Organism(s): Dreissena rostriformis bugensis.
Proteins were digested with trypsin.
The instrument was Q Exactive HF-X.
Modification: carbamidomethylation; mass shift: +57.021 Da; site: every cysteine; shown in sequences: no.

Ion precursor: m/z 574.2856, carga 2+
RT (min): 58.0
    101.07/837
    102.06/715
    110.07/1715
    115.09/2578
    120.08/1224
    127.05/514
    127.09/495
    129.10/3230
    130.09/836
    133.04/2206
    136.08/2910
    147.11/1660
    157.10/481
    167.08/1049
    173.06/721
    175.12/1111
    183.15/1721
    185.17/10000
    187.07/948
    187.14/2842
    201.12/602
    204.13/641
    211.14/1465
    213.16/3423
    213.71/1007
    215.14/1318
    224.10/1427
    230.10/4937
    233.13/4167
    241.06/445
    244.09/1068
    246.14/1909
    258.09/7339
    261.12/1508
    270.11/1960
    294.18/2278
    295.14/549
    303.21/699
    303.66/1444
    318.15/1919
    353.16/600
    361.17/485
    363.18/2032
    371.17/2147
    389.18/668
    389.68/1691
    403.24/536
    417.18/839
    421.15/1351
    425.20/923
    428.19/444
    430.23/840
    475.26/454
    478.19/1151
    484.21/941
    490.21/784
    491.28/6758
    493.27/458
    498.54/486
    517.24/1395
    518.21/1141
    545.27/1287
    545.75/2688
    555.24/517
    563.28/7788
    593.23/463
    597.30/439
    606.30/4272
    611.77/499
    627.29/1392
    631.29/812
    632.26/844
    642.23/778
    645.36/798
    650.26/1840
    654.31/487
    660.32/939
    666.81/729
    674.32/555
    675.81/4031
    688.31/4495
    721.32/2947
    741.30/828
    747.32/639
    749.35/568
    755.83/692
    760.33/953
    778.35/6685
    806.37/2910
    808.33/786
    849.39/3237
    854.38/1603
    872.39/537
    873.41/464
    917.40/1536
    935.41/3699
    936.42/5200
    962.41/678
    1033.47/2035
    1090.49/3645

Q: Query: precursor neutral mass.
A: The m/z less the proton mass (1.00728), all multiplied by 2, is 1146.557 Da.

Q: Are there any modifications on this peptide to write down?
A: Modifications to report: none.

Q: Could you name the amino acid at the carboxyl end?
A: Lysine, K.

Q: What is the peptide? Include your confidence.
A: VIEGGEPGDFK
Confidence: 99%

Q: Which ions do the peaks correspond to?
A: 185.17 [a2+]; 563.28 [y5+]; 935.41 [y9+]; 213.16 [b2+]; 129.10 [y1-H2O+]; 806.37 [y8+]; 294.18 [y2+]; 270.11 [internal PGD]; 147.11 [y1+]; 917.40 [y9-H2O+]; 545.27 [y5-H2O+]; 120.08 [Imm-F]; 244.09 [internal EGG]; 417.18 [internal PGDF]; 130.09 [y1-NH3+]; 102.06 [Imm-E]; 749.35 [y7+]; 674.32 [y6-H2O+]
Likely also present: IPCPYGPSAGDDGMRK [z=3] - 211.14 [b2+]; 303.21 [y2+]; 371.17 [b3+]; 491.28 [y4+]; 606.30 [y5+]; 631.29 [b5+]; 688.31 [b6+]; 778.35 [y7+]; 849.39 [y8+]; 872.39 [b8+]; 936.42 [y9+]; 1033.47 [y10+]; 1090.49 [y11+]